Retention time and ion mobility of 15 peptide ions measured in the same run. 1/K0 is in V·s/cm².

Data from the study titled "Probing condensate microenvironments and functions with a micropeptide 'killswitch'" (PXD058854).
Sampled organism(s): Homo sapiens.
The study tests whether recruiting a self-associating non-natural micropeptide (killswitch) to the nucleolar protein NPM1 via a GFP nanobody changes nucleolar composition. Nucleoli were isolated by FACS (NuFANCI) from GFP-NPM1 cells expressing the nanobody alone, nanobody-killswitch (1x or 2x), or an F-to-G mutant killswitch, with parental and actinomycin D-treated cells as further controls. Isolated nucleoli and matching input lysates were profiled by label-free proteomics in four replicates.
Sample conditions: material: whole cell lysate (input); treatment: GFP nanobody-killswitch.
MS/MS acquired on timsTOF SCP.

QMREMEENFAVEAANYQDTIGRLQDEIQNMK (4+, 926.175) RT 55.2 min; 1/K0 = 1.072
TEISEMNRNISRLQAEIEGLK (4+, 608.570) RT 47.1 min; 1/K0 = 0.834
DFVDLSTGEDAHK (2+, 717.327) RT 27.5 min; 1/K0 = 1.016
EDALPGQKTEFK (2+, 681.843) RT 19.9 min; 1/K0 = 0.968
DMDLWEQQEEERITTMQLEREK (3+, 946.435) RT 41.0 min; 1/K0 = 1.125
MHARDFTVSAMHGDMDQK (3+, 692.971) RT 23.2 min; 1/K0 = 0.967
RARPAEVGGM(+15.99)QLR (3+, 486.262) RT 17.8 min; 1/K0 = 0.812
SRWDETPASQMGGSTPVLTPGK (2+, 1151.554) RT 33.2 min; 1/K0 = 1.288
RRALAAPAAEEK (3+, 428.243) RT 11.7 min; 1/K0 = 0.822
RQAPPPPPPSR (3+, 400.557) RT 11.1 min; 1/K0 = 0.743
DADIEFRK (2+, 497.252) RT 18.0 min; 1/K0 = 0.824
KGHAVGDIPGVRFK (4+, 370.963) RT 22.9 min; 1/K0 = 0.727
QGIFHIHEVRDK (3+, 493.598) RT 19.6 min; 1/K0 = 0.773
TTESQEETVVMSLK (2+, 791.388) RT 33.3 min; 1/K0 = 1.045
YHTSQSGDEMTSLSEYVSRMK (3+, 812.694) RT 38.5 min; 1/K0 = 1.056